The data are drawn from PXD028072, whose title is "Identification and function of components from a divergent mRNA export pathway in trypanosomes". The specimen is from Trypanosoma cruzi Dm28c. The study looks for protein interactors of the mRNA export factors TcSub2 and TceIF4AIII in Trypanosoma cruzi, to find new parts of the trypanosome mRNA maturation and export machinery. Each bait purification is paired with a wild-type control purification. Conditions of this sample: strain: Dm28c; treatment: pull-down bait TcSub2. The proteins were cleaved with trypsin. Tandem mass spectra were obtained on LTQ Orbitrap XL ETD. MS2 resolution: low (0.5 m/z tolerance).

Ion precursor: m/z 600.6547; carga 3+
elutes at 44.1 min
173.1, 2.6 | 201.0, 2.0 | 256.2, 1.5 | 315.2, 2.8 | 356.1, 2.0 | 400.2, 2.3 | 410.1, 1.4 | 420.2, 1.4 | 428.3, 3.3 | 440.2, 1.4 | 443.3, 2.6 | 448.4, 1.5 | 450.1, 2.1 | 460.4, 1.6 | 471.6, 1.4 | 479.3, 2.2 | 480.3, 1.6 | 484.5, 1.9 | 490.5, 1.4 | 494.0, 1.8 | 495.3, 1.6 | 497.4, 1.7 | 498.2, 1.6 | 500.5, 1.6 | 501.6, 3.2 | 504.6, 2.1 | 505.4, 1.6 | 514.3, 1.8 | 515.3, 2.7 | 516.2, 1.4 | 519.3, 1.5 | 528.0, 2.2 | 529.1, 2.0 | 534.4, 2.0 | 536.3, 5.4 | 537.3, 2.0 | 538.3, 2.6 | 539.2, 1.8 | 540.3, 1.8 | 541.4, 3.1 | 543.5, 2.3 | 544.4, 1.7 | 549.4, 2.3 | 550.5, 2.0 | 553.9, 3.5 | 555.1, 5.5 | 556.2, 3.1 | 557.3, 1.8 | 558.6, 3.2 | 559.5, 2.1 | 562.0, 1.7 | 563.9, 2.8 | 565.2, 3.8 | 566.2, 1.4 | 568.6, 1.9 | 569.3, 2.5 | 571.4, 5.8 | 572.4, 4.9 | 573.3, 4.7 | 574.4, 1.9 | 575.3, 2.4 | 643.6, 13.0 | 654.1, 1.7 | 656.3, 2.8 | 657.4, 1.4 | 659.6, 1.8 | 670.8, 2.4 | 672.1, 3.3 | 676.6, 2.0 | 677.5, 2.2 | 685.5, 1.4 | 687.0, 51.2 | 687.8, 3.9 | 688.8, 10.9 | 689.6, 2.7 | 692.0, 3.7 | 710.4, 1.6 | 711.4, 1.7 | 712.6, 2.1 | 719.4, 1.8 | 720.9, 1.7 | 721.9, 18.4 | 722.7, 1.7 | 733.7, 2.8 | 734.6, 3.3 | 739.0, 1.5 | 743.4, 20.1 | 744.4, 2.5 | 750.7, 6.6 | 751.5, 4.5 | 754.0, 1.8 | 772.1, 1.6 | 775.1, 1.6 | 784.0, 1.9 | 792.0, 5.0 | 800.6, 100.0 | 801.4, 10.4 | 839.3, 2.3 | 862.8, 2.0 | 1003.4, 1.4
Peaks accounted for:
800.6,y(14)++ or b(8)
687.0,y(12)++
743.4,y(13)++
643.6,y(11)++
536.3,y(9)++
428.3,b(4)
315.2,b(3)
515.3,b(5)
173.1,a(2)
Peptide: SLNISLTADEREQVPK
Match confidence: very high, 99%
Close rivals: none in contention
Precursor mass error: -0.1 ppm; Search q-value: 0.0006; Protein's organism: Trypanosoma cruzi; Precursor neutral mass: 1798.942 Da; Order not fixed by the main ion series: S1-N3, L6-T7, A8-K16